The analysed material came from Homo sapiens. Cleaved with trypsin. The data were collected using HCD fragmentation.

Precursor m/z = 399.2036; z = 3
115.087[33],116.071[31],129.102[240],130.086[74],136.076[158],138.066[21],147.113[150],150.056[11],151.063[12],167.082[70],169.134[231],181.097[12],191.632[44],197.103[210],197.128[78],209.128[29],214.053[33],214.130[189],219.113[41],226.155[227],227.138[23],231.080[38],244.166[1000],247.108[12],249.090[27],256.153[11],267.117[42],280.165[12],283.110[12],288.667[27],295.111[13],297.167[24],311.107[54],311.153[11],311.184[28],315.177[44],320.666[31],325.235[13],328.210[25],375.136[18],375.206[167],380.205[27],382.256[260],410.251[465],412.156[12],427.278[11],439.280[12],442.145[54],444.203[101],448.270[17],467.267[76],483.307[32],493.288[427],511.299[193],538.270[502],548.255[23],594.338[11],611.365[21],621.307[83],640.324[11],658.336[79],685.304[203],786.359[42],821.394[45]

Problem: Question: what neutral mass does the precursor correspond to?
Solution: 1194.589 Da, obtained as 3 × (m/z − 1.00728).

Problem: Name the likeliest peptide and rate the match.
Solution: GRPVTM[+15.9949]YMPK
Reliability: high

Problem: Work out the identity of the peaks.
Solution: 244.166 -> y2, 538.270 -> y4, 410.251 -> b4, 493.288 -> b5-H2O, 382.256 -> a4, 129.102 -> y1-H2O, 169.134 -> PV-CO internal, 226.155 -> y2-H2O, 197.103 -> b2-NH3, 685.304 -> y5, 511.299 -> b5, 214.130 -> b2, 375.206 -> y3, 136.076 -> imm Y, 147.113 -> y1, 621.307 -> y5-CH4SO, 658.336 -> b6, 197.128 -> PV internal, 130.086 -> y1-NH3, 442.145 -> M[+15.9949]YM internal, 311.107 -> M[+15.9949]Y internal, 821.394 -> b7, 267.117 -> YM-CO internal, 786.359 -> y6, 231.080 -> TM[+15.9949]-H2O internal, 483.307 -> a5, 320.666 -> b6-H2O 2+, 311.184 -> b3, 249.090 -> TM[+15.9949] internal, 227.138 -> y2-NH3, 295.111 -> YM internal, 283.110 -> M[+15.9949]Y-CO internal, 412.156 -> TM[+15.9949]Y internal, 594.338 -> b6-CH4SO, 256.153 -> b5 2+, 640.324 -> b6-H2O

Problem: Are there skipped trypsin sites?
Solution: None present.